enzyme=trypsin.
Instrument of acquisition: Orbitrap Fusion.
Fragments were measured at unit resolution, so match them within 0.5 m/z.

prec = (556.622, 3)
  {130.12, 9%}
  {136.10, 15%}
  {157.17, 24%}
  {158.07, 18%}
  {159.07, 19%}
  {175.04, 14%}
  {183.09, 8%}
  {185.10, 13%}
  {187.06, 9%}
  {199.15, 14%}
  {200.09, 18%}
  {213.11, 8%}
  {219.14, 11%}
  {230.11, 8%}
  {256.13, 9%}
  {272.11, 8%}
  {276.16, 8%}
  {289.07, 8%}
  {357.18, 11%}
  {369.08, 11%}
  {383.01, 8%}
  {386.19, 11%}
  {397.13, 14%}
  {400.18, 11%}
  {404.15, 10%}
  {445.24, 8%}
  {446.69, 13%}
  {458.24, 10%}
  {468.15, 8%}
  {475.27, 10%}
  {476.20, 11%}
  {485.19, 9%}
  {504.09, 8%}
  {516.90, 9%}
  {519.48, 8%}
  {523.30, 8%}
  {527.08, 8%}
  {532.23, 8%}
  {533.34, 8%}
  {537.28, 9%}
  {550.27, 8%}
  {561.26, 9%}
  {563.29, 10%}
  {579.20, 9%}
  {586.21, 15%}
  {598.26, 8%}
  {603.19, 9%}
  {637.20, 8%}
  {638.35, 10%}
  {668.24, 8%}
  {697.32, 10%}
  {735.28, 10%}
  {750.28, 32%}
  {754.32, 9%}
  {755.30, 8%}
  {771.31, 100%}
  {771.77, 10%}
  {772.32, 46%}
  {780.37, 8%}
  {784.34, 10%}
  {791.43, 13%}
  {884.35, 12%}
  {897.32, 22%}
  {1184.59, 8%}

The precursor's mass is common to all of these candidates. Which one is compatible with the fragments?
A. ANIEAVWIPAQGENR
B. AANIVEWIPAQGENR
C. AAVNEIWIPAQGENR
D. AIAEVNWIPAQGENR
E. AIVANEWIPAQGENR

It's D: AIAEVNWIPAQGENR. The counts of b and y ions that match are 10 for A, 10 for B, 11 for C, 13 for D and 11 for E.

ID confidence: very strong, 99%
Interpreted peaks: 159.07 W immonium; 175.04 y1; 185.10 b2; 256.13 b3; 272.11 y2-NH3; 289.07 y2; 357.18 a4; 386.19 y7^2; 475.27 y4; 586.21 y5-NH3; 598.26 b6; 603.19 y5; 754.32 y7-NH3; 771.31 y7; 784.34 b7; 884.35 y8; 1184.59 y10